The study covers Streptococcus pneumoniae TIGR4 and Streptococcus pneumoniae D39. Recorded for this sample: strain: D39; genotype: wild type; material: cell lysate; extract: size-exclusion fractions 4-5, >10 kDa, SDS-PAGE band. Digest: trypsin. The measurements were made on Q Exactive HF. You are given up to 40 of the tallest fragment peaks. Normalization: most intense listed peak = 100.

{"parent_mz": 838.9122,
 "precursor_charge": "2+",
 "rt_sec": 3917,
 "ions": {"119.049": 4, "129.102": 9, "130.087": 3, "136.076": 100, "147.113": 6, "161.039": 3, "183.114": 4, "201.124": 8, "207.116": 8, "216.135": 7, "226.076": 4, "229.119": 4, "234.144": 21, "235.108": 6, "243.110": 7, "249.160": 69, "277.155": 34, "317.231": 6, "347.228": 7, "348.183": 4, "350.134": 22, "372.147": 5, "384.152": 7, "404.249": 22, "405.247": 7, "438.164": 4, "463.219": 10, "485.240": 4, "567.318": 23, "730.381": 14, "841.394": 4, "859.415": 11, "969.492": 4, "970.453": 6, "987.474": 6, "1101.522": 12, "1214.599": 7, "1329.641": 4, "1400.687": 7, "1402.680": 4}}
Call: LYADLNQEYYGLSK (high, 99%)
Modifications: none
Formula: C77H113N17O25
Calculated monoisotopic mass: 1675.8094 Da
Error: +0.3 ppm
Share of listed intensity explained: 88%
Backbone bonds with an ion: 12 of 13
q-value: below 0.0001
Species: Streptococcus pneumoniae
Residues the ladder does not order: L1-Y2
Peak labels: 147.113 -> y1, 234.144 -> y2, 347.228 -> y3, 404.249 -> y4, 567.318 -> y5, 730.381 -> y6, 859.415 -> y7, 987.474 -> y8, 1101.522 -> y9, 1214.599 -> y10, 1329.641 -> y11, 1400.687 -> y12, 277.155 -> b2, 463.219 -> b4, 129.102 -> y1-H2O, 130.087 -> y1-NH3, 216.135 -> y2-H2O, 841.394 -> y7-H2O, 970.453 -> y8-NH3, 485.240 -> y8-H2O²⁺, 249.160 -> a2, 183.114 -> internal LS-H2O, 201.124 -> internal LS, 229.119 -> internal DL, 235.108 -> internal YA, 243.110 -> internal NQ, 350.134 -> internal YAD, 136.076 -> imm. Y